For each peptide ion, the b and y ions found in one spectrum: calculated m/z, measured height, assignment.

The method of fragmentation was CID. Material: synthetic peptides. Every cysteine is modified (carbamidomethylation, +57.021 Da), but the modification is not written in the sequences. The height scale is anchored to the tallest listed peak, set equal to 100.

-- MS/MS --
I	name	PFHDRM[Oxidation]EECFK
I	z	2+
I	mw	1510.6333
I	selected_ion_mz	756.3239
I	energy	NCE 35
# Mass	height [%]	annotation
245.13	2	b2
294.18	21	y2
327.16	2	b5++
382.19	14	b3
454.21	64	y3
465.20	2	b7++
497.21	67	b4
529.72	7	b8++
583.25	49	y4
609.74	69	b9++
634.26	74	y9++
653.32	16	b5
683.27	100	b10++
707.80	23	y10++
712.30	26	y5
800.35	9	b6
859.33	7	y6
929.39	48	b7
1015.43	88	y7
1058.44	58	b8
1130.46	15	y8
1218.47	17	b9
1267.52	13	y9
1365.54	17	b10

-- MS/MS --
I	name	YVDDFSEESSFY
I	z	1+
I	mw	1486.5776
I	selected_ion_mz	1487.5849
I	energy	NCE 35
# Mass	height [%]	annotation
416.18	1	y3
493.19	6	b4
503.21	2	y4
632.26	7	y5
640.26	6	b5
727.29	6	b6
761.30	5	y6
848.33	8	y7
856.34	33	b7
985.38	41	b8
995.40	7	y8
1072.41	31	b9
1110.43	2	y9
1159.44	37	b10
1225.45	6	y10
1306.51	100	b11
1324.52	1	y11

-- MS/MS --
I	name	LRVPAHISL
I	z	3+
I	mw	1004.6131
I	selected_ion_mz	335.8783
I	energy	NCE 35
# Mass	height [%]	annotation
110.07	1	H immonium
132.10	5	y1
135.60	1	b2++
185.13	1	b3++
219.13	2	y2
233.66	1	b4++
269.18	1	b5++
270.19	1	b2
319.19	3	y6++
369.26	3	b3
394.25	7	b7++
437.77	100	b8++
446.77	3	y8++
469.28	1	y4
537.35	1	b5
540.31	2	y5
637.37	1	y6
674.41	1	b6
736.44	1	y7

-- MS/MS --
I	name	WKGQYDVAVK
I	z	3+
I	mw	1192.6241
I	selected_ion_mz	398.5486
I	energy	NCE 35
# Mass	height [%]	annotation
147.11	14	y1
158.09	12	b2++
159.11	8	y3++
208.65	10	y4++
246.18	13	y2
250.63	2	b4++
266.16	7	y5++
315.18	9	b2
317.22	73	y3
332.17	15	b5++
347.69	17	y6++
372.20	11	b3
389.68	37	b6++
416.29	76	y4
439.21	13	b7++
440.23	9	y8++
474.73	4	b8++
500.26	7	b4
504.28	100	y9++
524.27	5	b9++
531.31	68	y5
663.32	2	b5
694.38	16	y6
778.35	7	b6
822.44	1	y7
877.42	1	b7
879.46	2	y8
948.46	2	b8

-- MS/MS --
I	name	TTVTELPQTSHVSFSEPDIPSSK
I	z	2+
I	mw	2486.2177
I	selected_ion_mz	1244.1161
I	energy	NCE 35
# Mass	height [%]	annotation
403.22	3	b4
418.23	53	y4
531.31	37	y5
532.26	9	b5
597.29	3	y11++
598.30	1	b11++
645.35	6	b6
646.34	3	y6
742.40	1	b7
743.39	73	y7
758.87	1	y14++
764.89	1	b14++
808.40	1	b15++
809.39	1	y15++
870.46	1	b8
872.44	14	y8
873.42	1	y16++
921.45	1	b17++
959.47	23	y9
971.50	3	b9
978.96	31	b18++
1035.50	1	b19++
1043.01	1	y19++
1058.54	2	b10
1093.53	17	y20++
1106.54	14	y10
1143.07	2	y21++
1171.06	1	b22++
1193.57	56	y11
1193.59	56	y22++
1195.60	12	b11
1292.64	16	y12
1294.66	40	b12
1381.70	15	b13
1429.70	19	y13
1516.73	21	y14
1528.76	15	b14
1615.80	10	b15
1744.84	76	b16
1745.83	46	y16
1842.89	100	y17
1956.92	57	b18

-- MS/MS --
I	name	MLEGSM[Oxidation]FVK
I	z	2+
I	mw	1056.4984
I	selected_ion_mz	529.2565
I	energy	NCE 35
# Mass	height [%]	annotation
245.13	29	b2
246.18	4	y2
314.16	1	y5++
374.17	12	b3
393.25	2	y3
407.19	3	y7++
431.20	2	b4
463.74	9	y8++
518.23	1	b5
540.29	2	y4
627.32	4	y5
665.26	1	b6
684.34	36	y6
812.33	2	b7
813.38	100	y7
911.40	8	b8
926.47	10	y8